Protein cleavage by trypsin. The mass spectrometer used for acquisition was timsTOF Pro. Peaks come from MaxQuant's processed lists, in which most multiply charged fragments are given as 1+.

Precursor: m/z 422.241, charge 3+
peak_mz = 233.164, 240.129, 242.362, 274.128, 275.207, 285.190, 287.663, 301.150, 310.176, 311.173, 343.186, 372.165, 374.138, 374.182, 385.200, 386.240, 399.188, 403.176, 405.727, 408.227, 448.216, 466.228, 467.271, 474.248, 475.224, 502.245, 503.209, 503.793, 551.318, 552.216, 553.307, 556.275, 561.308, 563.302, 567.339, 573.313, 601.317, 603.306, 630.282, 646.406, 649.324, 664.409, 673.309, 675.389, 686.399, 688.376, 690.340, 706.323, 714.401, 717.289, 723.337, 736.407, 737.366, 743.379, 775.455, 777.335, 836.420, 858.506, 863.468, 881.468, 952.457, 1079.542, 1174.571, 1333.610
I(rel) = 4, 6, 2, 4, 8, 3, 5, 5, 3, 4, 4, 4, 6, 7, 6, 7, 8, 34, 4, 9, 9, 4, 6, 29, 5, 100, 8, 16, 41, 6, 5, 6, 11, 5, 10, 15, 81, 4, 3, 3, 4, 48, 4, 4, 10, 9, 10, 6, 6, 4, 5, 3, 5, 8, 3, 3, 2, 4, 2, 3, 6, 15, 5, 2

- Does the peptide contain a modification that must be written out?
  Nope.

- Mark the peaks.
  275.207 = y2, 551.318 = y4, 664.409 = y5, 567.339 = y9(2+), 403.176 = b3, 502.245 = b4, 601.317 = b5, 714.401 = b6, 386.240 = y3-H2O, 474.248 = a4, 686.399 = a6

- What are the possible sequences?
  MRDVVLFEKK [0.99]

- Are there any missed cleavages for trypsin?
  Total missed: 2 (after R2 and K9).

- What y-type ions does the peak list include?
  y2, y4, y5 and y9.

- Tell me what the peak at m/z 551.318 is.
  m/z 551.318 is identified as y4, representing the last 4 residues (FEKK), charge 1+.